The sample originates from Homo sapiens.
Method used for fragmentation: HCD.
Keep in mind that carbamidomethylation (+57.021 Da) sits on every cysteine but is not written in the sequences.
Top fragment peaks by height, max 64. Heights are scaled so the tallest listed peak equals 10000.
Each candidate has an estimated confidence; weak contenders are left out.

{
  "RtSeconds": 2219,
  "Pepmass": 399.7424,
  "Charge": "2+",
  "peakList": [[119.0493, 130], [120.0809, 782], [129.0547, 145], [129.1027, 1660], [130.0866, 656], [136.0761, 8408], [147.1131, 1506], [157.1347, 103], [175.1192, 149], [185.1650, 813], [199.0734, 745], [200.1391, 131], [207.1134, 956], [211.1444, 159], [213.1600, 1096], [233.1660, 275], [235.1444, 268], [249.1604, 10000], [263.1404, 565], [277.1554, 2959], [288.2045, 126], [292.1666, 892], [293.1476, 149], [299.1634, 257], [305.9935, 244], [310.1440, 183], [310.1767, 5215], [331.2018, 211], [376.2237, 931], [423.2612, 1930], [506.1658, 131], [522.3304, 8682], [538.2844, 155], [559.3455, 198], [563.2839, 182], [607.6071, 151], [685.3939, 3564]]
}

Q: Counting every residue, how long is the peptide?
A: 6 amino acid residues.

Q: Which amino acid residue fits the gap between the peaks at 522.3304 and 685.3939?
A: Gap of 163.0635 observed, consistent with residue mass 163.0633 for tyrosine (Y).

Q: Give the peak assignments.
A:
129.10 → y1-H2O
130.09 → y1-NH3
136.08 → imm Y
147.11 → y1
185.17 → internal-VI-CO
213.16 → internal-VI
235.14 → internal-YV-CO
249.16 → a2
263.14 → internal-YV
277.16 → b2
292.17 → y2-H2O
293.15 → y2-NH3
310.18 → y2
376.22 → b3
423.26 → y3
522.33 → y4
685.39 → y5

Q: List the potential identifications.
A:
  LYVIYK, probability 95%

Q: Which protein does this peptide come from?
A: Solute carrier family 12 member 3 (SLC12A3, P55017), residues 601 to 606; number of other genes with the same peptide: 2.

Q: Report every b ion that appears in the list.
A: b2 and b3.

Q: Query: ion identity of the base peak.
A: That peak, m/z 249.1604, is a2: the first 2 residues (LY), charge 1+, minus CO.

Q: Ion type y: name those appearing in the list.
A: y1, y2, y3, y4 and y5.